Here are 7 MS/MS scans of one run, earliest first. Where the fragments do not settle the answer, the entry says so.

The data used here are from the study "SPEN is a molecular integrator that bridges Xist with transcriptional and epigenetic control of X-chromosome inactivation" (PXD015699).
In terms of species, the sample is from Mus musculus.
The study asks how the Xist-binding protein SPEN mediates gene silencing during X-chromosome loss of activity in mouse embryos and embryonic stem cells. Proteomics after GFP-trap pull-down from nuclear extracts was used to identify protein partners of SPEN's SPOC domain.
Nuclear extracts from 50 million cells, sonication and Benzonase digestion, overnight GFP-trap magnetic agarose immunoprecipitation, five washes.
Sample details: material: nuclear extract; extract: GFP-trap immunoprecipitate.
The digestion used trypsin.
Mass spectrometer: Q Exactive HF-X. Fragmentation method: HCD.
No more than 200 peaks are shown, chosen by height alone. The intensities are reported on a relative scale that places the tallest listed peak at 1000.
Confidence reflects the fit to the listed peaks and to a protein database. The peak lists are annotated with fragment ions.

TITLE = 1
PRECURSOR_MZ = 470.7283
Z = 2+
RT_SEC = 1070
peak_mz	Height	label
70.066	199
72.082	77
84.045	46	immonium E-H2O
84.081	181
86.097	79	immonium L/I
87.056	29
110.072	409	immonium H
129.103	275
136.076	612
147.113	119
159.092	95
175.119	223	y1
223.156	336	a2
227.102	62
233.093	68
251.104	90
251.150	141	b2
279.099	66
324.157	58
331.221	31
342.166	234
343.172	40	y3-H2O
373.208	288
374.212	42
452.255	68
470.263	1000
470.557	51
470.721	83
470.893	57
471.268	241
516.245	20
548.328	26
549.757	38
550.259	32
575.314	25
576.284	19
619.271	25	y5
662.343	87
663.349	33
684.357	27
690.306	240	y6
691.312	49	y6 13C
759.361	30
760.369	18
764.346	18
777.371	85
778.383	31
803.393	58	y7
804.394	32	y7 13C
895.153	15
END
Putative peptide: HIAEEADR
Conf.: likely
Other contenders: none in contention

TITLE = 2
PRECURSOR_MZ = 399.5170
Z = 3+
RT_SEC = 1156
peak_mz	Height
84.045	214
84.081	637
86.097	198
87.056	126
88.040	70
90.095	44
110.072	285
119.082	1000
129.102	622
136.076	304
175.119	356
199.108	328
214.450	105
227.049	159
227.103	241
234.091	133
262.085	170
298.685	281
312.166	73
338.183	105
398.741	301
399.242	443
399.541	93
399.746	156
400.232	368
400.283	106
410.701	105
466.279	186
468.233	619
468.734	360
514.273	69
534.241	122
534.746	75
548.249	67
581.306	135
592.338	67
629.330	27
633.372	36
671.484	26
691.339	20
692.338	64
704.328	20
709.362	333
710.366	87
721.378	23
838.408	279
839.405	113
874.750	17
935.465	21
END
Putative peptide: unidentified

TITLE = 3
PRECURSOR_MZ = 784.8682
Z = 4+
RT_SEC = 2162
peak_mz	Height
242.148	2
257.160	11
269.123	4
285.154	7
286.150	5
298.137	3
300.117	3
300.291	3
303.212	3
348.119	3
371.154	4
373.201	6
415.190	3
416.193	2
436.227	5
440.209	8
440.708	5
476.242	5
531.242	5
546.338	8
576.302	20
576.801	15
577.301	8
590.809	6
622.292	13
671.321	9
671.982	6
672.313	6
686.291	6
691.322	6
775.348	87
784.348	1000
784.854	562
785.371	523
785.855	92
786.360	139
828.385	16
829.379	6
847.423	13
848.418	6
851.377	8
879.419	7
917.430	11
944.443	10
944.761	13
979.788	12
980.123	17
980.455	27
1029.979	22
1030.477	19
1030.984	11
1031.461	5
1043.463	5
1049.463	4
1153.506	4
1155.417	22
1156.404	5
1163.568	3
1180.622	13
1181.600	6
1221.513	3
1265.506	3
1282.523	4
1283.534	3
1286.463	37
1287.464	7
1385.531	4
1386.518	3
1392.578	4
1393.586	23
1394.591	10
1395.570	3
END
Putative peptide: unassigned

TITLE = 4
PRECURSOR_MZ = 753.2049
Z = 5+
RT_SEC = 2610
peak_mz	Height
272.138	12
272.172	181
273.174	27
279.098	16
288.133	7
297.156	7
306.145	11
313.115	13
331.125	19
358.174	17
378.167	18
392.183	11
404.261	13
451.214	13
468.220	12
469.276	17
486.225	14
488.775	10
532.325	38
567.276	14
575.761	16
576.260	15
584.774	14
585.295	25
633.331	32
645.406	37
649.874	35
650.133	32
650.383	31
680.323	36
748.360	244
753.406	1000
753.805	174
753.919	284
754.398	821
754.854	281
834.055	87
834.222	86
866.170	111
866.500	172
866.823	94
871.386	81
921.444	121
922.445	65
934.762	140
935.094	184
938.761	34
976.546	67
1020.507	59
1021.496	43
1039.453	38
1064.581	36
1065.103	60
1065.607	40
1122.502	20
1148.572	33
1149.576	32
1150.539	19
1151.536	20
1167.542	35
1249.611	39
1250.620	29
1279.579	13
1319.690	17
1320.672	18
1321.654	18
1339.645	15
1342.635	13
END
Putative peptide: not identified
A peptide near this m/z would explain some peaks: NAATQVYSGDNIPR/2 at m/z 753.37, with y2 272.17, b4 358.17, b6 585.30, b7 748.36, y8 921.44, y9 1020.51, y10 1148.57, y11 1249.61

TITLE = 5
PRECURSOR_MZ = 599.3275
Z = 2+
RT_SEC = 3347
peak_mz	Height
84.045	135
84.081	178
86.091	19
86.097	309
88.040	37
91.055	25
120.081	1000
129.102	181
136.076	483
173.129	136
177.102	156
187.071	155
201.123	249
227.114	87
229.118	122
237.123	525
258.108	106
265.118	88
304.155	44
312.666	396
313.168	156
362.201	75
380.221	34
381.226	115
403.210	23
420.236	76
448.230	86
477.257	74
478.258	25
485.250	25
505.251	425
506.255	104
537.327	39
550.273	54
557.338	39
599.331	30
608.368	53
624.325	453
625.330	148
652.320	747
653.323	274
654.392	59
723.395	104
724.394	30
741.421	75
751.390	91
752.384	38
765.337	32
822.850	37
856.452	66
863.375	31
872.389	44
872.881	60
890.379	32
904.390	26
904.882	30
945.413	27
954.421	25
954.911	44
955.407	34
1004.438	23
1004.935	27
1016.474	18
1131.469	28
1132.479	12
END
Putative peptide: unidentified

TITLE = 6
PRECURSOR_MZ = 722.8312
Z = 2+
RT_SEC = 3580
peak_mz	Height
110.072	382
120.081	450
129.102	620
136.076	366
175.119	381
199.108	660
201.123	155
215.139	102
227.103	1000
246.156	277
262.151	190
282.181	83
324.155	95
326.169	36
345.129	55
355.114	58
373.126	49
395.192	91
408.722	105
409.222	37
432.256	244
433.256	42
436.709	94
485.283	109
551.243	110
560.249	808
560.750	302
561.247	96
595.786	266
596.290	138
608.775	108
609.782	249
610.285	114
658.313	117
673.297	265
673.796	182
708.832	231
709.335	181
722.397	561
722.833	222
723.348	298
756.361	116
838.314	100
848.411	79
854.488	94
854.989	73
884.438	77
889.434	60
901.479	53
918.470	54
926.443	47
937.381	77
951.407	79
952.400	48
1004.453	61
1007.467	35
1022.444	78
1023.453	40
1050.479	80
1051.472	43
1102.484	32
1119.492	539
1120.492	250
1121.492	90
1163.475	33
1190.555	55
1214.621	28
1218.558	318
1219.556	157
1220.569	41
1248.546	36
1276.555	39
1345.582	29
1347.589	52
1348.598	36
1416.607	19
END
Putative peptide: unassigned

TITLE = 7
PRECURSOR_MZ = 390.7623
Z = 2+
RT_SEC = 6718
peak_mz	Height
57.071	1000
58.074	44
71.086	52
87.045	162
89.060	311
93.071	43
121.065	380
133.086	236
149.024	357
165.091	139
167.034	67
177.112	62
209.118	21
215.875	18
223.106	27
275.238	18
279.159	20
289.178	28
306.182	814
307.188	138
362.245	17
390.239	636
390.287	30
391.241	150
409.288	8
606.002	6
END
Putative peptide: none found